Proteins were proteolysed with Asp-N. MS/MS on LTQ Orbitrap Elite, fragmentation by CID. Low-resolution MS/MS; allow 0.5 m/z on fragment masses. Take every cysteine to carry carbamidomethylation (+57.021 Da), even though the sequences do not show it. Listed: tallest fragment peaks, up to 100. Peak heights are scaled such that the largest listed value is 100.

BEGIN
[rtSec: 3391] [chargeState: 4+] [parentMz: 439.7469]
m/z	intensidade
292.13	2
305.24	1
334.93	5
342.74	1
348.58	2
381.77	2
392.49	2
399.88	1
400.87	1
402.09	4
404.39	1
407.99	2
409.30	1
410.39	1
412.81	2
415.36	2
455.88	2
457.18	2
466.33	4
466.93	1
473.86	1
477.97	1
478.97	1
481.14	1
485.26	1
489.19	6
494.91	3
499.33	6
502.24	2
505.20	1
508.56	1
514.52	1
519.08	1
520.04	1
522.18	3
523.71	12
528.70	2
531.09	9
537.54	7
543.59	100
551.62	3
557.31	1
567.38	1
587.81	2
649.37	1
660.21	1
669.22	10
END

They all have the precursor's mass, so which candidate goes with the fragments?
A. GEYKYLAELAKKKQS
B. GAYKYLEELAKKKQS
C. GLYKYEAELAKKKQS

B, namely GAYKYLEELAKKKQS.

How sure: 99%
Fragment annotation: 466.33: y8^2, 531.09: y9^2 +E, 669.22: y11^2 +YL, 543.59: y13^3 +YK